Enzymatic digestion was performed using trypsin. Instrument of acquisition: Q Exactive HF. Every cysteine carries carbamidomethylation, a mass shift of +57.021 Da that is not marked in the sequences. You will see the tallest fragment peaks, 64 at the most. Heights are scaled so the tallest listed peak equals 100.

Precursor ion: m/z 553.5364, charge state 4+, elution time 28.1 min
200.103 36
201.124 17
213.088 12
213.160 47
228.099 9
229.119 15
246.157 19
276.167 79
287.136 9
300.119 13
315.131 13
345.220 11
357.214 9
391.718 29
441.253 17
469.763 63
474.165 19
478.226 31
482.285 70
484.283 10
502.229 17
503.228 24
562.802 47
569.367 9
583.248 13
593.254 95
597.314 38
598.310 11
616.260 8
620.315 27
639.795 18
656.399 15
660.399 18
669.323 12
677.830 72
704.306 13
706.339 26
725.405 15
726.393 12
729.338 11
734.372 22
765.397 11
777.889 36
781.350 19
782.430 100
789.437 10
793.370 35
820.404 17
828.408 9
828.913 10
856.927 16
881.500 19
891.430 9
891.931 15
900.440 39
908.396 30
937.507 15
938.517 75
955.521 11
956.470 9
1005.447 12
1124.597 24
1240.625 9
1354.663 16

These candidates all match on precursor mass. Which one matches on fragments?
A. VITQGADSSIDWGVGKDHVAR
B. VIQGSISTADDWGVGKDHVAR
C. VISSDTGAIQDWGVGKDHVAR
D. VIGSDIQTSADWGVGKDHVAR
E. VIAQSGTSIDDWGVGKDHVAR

It is E, VIAQSGTSIDDWGVGKDHVAR. The matched b and y ions number 16 for A, 17 for B, 16 for C, 16 for D and 21 for E.

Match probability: 99%
Peaks accounted for:
- 200.103: AQ internal
- 201.124: SI internal
- 213.160: b2
- 229.119: ID internal
- 246.157: y2
- 287.136: AQS internal
- 391.718: y7++
- 441.253: y8++
- 469.763: y9++
- 474.165: DDWG internal
- 482.285: y4
- 562.802: y10++
- 597.314: y5
- 620.315: y11++
- 669.323: y12-NH3++
- 677.830: y12++
- 725.405: y6
- 734.372: y13++
- 765.397: y7-NH3
- 777.889: y14++
- 782.430: y7
- 828.408: y15++
- 828.913: y15++ isotope
- 856.927: y16++
- 881.500: y8
- 891.430: y17-H2O++
- 891.931: y17-NH3++
- 900.440: y17++
- 938.517: y9
- 1124.597: y10
- 1354.663: y12